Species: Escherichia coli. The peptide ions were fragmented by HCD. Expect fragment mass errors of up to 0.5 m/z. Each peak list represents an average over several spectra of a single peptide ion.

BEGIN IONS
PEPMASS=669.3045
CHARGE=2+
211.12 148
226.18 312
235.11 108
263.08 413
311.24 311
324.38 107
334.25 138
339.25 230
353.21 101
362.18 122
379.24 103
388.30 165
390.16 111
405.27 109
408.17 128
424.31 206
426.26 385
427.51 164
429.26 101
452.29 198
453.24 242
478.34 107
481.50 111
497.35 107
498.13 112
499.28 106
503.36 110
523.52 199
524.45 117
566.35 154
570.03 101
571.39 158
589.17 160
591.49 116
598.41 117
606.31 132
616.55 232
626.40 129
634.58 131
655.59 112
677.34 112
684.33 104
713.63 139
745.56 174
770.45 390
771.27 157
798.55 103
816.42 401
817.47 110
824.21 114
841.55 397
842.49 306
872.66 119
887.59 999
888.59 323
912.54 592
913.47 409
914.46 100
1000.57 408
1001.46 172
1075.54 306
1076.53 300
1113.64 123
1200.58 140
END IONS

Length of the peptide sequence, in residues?
Residues: 11.

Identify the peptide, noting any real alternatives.
M[Oxidation]DYAAGFIFMR - high

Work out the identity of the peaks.
912.54 = y8, 263.08 = b2, 913.47 = y8 iso1, 841.55 = y7, 770.45 = y6, 426.26 = b3, 1075.54 = y9, 453.24 = y3, 771.27 = y6 iso1, 566.35 = y4, 408.17 = b3-H2O, 235.11 = a2, 497.35 = b4

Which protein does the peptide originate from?
Enterobactin synthase component F (entF, P11454), residues 267 to 277.